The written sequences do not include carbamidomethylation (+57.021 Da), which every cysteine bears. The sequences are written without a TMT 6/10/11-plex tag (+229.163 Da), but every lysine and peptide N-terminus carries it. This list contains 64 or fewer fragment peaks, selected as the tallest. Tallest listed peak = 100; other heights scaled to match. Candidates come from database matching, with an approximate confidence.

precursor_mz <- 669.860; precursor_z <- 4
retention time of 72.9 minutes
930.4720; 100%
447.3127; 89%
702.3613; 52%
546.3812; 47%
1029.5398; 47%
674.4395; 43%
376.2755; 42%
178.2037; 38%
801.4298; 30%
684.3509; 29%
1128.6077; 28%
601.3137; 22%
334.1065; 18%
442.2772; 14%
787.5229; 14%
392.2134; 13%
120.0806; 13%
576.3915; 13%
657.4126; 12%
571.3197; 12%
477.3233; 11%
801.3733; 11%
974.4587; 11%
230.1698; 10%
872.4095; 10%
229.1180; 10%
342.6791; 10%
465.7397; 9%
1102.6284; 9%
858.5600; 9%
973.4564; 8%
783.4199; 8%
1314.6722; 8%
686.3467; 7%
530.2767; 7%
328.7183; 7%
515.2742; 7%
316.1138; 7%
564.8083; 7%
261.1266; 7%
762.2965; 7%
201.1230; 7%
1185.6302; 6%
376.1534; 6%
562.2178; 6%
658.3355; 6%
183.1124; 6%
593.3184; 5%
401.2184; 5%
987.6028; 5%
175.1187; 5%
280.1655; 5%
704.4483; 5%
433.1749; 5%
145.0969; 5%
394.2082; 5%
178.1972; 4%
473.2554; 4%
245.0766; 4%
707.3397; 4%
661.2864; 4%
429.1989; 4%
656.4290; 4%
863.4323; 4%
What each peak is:
| m/z | ion |
|---|---|
| 376.2755 | y1 |
| 447.3127 | y2 |
| 546.3812 | y3 |
| 674.4395 | y4 |
| 787.5229 | y5 |
| 858.5600 | y6 |
| 987.6028 | y7 |
| 1102.6284 | y8 |
| 473.2554 | b2 |
| 530.2767 | b3 |
| 601.3137 | b4 |
| 702.3613 | b5 |
| 801.4298 | b6 |
| 930.4720 | b7 |
| 1029.5398 | b8 |
| 1128.6077 | b9 |
| 1185.6302 | b10 |
| 1314.6722 | b11 |
| 656.4290 | y4-H2O |
| 657.4126 | y4-NH3 |
| 684.3509 | b5-H2O |
| 783.4199 | b6-H2O |
| 183.1124 | int. TV-H2O |
| 201.1230 | int. TV |
| 229.1180 | int. VE |
| 245.0766 | int. DE |
| 261.1266 | int. M(ox)L |
| 316.1138 | int. DEA |
| 334.1065 | int. GEM(ox) |
| 376.1534 | int. M(ox)LD |
| 429.1989 | int. LDEA |
| 433.1749 | int. VGEM(ox) |
| 230.1698 | whole tag |
Ranking:
* NEGATVEVVGEM(ox)LDEAIQVAK - secure
Mods: oxidation on M12 | Chemical formula: C109[13C]8H196N26[15N]2O40S | Calculated monoisotopic mass: 2675.4093 Da | Explained intensity: 72% | From protein: L-serine dehydratase/L-threonine deaminase (Sds, Q8VBT2) | Measured neutral mass: 2675.411 Da | Order taken from the database: N1-E2, M12-L13

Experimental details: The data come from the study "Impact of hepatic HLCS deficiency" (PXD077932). Species sampled: Mus musculus. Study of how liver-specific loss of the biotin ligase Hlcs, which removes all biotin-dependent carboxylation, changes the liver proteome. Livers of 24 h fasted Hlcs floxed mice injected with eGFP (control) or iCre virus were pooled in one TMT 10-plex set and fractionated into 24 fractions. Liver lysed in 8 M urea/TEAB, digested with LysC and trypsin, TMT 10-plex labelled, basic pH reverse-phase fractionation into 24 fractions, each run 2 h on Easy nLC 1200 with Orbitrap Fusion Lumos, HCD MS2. Sample details: run type: fraction series; material: liver; genotype: Hlcs floxed; time: 24 h fasted; tmt mix: eGFP-injected control and iCre-injected Hlcs liver knockout; fraction: 18. Proteolysis: trypsin. The instrument in this experiment was Orbitrap Fusion Lumos; ions were fragmented by HCD.